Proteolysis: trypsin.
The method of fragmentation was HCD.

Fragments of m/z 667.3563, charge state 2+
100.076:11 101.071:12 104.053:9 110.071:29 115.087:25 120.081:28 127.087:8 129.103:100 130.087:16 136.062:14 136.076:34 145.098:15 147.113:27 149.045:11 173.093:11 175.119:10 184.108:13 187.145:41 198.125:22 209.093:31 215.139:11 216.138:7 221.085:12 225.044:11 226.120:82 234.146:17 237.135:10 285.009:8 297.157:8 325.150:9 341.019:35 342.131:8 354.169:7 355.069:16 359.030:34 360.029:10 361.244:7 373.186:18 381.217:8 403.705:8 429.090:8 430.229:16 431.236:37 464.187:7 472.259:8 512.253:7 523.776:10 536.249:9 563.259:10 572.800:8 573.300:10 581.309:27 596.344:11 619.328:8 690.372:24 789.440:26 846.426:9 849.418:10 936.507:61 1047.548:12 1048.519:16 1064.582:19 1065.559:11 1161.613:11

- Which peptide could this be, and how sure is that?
  ATPQFVAEETIK
Est. probability: 0.99

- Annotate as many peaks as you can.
  101.071 = immonium Q | 120.081 = immonium F | 129.103 = y1-18 | 130.087 = y1-17 | 145.098 = a2 | 147.113 = y1 | 173.093 = b2 | 361.244 = y3 | 373.186 = int PQF | 472.259 = int PQFV | 523.776 = y9-18^2 | 572.800 = y10-17^2 | 573.300 = y10-17^2 isotope | 581.309 = y10^2 | 619.328 = y5 | 690.372 = y6 | 789.440 = y7 | 936.507 = y8 | 1047.548 = y9-17 | 1064.582 = y9 | 1161.613 = y10

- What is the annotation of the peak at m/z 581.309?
  m/z 581.309 is identified as y10^2, representing the last 10 residues (PQFVAEETIK), charge 2+.

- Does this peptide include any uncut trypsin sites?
  None present.